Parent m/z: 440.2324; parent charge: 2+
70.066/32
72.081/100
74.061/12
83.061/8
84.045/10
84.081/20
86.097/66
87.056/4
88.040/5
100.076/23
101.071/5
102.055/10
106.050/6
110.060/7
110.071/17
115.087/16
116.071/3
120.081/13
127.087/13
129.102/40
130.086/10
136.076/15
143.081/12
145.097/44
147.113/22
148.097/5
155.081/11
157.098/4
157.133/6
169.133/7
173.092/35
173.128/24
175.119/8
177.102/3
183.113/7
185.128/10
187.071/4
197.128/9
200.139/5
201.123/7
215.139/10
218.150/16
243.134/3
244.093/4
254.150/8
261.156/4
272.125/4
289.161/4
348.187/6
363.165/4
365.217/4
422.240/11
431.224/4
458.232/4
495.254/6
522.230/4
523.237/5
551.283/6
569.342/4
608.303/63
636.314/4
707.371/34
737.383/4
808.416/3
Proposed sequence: ATVGEGFAK, 99%
Mods: none
Chemical formula: C39H62N10O13
Theoretical neutral mass: 878.4498 Da
Precursor mass error: +0.5 ppm
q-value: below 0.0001
Neutral mass: 878.450 Da
Order not shown by the fragments: none
Identified fragments: 72.08 is imm(V), 74.06 is imm(T), 84.05 is imm(E-H2O), 84.08 is imm(K-NH3), 102.06 is imm(E), 120.08 is imm(F), 129.10 is y1-H2O, 130.09 is y1-NH3, 145.10 is a2, 147.11 is y1, 155.08 is b2-H2O, 157.10 is int VG, 173.09 is b2, 187.07 is int GE, 200.14 is y2-H2O, 201.12 is y2-NH3, 218.15 is y2, 244.09 is int GEG, 254.15 is b3-H2O, 348.19 is y3-NH3, 365.22 is y3, 422.24 is y4, 431.22 is parent-H2O²⁺, 551.28 is y5, 608.30 is y6, 707.37 is y7, 808.42 is y8

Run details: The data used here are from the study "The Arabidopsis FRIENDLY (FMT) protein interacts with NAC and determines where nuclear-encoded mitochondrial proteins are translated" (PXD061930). The specimen is from Arabidopsis thaliana. Sample conditions: material: seedlings; time: 8 days growth, 6 h biotin labelling; medium: liquid medium; extract: streptavidin-purified biotinylated proteins, on-bead trypsin digest. Enzyme used for proteolysis: trypsin. Instrument: Q Exactive Plus.